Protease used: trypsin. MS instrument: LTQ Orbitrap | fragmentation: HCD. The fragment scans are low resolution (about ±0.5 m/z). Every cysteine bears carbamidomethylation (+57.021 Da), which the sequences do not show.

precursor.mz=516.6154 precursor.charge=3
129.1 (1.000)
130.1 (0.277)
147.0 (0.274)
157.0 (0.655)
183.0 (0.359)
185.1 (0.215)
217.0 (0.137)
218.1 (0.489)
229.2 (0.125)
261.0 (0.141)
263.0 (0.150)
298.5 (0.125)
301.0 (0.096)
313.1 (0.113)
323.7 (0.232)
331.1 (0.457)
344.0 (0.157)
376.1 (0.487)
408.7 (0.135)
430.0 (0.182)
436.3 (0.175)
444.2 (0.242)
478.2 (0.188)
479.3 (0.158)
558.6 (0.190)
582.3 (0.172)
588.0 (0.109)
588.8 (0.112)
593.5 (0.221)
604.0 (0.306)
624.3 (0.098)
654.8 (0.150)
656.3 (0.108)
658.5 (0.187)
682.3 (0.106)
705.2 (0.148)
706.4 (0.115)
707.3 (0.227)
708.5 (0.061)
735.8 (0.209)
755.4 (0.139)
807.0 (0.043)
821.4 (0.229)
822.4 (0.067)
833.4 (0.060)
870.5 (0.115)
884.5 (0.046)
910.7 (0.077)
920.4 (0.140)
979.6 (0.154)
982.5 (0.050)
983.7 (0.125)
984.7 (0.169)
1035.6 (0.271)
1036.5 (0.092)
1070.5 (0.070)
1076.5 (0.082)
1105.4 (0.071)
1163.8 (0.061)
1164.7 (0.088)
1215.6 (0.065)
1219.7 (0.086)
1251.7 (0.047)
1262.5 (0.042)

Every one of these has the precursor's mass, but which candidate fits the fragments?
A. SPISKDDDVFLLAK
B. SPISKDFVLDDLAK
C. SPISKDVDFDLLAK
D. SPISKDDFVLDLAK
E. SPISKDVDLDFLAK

E, namely SPISKDVDLDFLAK.

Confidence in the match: 0.99
Peak identities: y(1)-18 129.1, y(1) 147.0, a(2) 157.0, b(2) 185.1, y(2) 218.1, y(3) 331.1, y(4) 478.2, y(10)(2+) 582.3, y(5) 593.5, y(12)(2+) 682.3, y(7) 821.4, y(7) isotope 822.4, y(8) 920.4, y(9) 1035.6, y(9) isotope 1036.5, b(10) 1070.5, y(10) 1163.8